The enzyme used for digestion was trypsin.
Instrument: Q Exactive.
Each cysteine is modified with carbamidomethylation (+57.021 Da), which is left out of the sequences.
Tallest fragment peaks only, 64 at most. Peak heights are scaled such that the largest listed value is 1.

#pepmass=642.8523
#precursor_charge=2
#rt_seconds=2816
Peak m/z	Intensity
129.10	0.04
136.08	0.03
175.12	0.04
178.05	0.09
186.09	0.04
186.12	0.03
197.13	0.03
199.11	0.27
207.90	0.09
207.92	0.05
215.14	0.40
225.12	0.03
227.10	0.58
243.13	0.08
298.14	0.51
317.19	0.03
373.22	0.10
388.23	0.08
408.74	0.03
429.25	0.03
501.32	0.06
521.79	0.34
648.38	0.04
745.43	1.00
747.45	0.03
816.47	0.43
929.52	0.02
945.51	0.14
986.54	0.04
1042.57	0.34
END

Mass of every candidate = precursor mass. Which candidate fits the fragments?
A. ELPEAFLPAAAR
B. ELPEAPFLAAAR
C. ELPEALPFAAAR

Best fit: B

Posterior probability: 0.99
Peak assignments: 175.12 y1, 317.19 y3, 388.23 y4, 501.32 y5, 648.38 y6, 745.43 y7, 373.22 y7++, 816.47 y8, 408.74 y8++, 945.51 y9, 1042.57 y10, 521.79 y10++, 243.13 b2, 225.12 b2-H2O, 215.14 a2, 199.11 internal-PE-CO, 227.10 internal-PE, 298.14 internal-PEA, 429.25 internal-APFL